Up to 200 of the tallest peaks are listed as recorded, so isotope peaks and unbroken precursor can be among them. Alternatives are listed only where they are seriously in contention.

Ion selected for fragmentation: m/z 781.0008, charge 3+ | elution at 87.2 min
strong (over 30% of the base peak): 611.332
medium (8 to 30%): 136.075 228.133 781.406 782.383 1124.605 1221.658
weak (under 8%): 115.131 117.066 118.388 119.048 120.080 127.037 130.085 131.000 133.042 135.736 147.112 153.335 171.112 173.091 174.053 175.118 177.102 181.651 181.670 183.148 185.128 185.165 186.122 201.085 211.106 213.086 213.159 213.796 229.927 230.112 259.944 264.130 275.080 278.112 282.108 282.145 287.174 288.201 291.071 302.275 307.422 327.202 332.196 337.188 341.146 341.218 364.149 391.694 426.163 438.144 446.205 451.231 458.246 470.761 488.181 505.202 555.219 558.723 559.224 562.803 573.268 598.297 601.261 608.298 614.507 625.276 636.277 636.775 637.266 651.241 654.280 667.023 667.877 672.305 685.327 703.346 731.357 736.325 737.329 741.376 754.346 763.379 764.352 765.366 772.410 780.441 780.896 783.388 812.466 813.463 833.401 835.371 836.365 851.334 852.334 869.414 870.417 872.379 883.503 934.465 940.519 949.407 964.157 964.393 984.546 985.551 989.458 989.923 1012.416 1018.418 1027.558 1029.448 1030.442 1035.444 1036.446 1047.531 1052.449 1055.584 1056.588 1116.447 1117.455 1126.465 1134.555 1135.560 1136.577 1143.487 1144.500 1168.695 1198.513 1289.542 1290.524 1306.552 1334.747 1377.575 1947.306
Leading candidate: AEYPDQM(+15.99)LAYNC(+57.02)SPSFNW(+3.99)K
P(correct): 0.90
Could also be: none
Mods: oxidation on M7, carbamidomethylation on C12 and oxidation to kynurenine on W18; Molecular formula: C103H145N25O34S2; Intensity explained: 22%; Backbone bonds with an ion: 14 of 18; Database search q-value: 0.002; Taxon: Mycobacterium tuberculosis; Measured neutral mass: 2339.981 Da; Order taken from the database: A1-E2, P4-M7
Explained peaks:
147.112	y1
337.188	y2
451.231	y3
598.297	y4
685.327	y5
391.694	y6 2+
869.414	y7
1029.448	y8
1143.487	y9
1306.552	y10
1377.575	y11
201.085	b2
364.149	b3
851.334	b7
964.393	b8
1035.444	b9
1198.513	b10
130.085	y1-NH3
765.366	y6-NH3
1012.416	y8-NH3
1126.465	y9-NH3
1289.542	y10-NH3
1018.418	b9-NH3
173.091	a2
341.146	internal PDQ
438.144	internal YNC(+57.02)
446.205	internal PSFN
488.181	internal PDQM(+15.99)
601.261	internal PDQM(+15.99)L
636.277	internal PSFNW(+3.99)
672.305	internal PDQM(+15.99)LA
120.080	immonium F
133.042	immonium C(cam)
136.075	immonium Y
852.334	b7 isotope
870.417	y7 isotope
1036.446	b9 isotope
1144.500	y9 isotope

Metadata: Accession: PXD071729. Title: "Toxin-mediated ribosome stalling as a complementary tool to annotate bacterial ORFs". The sample analysed here came from Mycobacterium tuberculosis H37Rv. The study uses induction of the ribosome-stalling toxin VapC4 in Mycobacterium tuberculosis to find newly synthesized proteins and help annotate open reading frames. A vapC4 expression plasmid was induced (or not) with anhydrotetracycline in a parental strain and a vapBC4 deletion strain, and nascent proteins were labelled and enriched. Enzymatic digestion was performed using trypsin. The mass spectrometer was Orbitrap Eclipse.